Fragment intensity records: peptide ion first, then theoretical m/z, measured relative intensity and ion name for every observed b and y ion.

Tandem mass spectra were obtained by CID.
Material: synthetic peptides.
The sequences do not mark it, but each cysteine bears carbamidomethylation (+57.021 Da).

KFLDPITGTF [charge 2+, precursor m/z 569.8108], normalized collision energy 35
```
(166.086, 11) y1
(267.134, 10) y2
(276.171, 2) b2
(324.155, 11) y3
(389.255, 18) b3
(408.237, 6) b7++
(425.203, 41) y4
(436.747, 2) b8++
(487.271, 100) b9++
(504.282, 77) b4
(538.287, 10) y5
(601.334, 3) b5
(635.340, 73) y6
(714.419, 75) b6
(750.367, 26) y7
(815.466, 40) b7
(863.451, 2) y8
(872.488, 15) b8
(973.535, 61) b9
```

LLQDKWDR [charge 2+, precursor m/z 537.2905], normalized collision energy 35
```
(175.119, 24) y1
(227.175, 22) b2
(290.146, 10) y2
(302.664, 4) y4++
(355.234, 10) b3
(424.206, 38) y6++
(470.261, 22) b4
(476.225, 56) y3
(480.749, 98) y7++
(598.356, 5) b5
(604.320, 67) y4
(719.347, 80) y5
(784.435, 6) b6
(847.406, 100) y6
(899.462, 37) b7
(960.490, 5) y7
```

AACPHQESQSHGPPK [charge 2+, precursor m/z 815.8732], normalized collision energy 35
```
(244.166, 2) y2
(303.112, 2) b3
(341.218, 11) y3
(398.240, 11) y4
(535.299, 6) y5
(537.224, 8) b5
(616.294, 28) y11++
(617.257, 4) b11++
(622.331, 5) y6
(645.768, 3) b12++
(665.282, 100) b6
(694.294, 4) b13++
(742.820, 8) b14++
(744.836, 24) y13++
(750.389, 4) y7
(780.355, 6) y14++
(794.325, 15) b7
(837.421, 12) y8
(881.357, 3) b8
(966.464, 20) y9
(1009.416, 5) b9
(1094.522, 16) y10
(1096.448, 5) b10
(1231.581, 4) y11
(1233.507, 15) b11
(1290.528, 15) b12
(1328.634, 22) y12
```

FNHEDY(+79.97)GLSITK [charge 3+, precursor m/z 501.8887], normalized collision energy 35
```
(147.113, 5) y1
(224.642, 6) y4++
(248.160, 12) y2
(262.119, 11) b2
(281.184, 5) y5++
(309.695, 3) y6++
(322.127, 13) b5++
(361.245, 17) y3
(399.178, 6) b3
(431.210, 7) y7++
(443.642, 27) b6++
(448.277, 100) y4
(472.153, 13) b7++
(488.723, 12) y8++
(528.220, 13) b4
(553.244, 3) y9++
(561.361, 18) y5
(572.211, 11) b9++
(618.382, 49) y6
(621.774, 8) y10++
(628.753, 3) b10++
(643.247, 14) b5
(678.795, 36) y11++
(861.412, 6) y7
(886.277, 4) b6
(943.298, 22) b7
(1056.382, 3) b8
(1143.414, 1) b9
```

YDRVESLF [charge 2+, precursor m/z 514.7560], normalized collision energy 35
```
(166.086, 32) y1
(279.170, 10) y2
(332.158, 1) b5++
(366.202, 7) y3
(375.674, 2) b6++
(432.217, 35) b7++
(433.224, 11) y7++
(435.199, 4) b3
(495.245, 3) y4
(534.267, 5) b4
(594.313, 1) y5
(663.310, 28) b5
(750.414, 20) y6
(863.426, 100) b7
```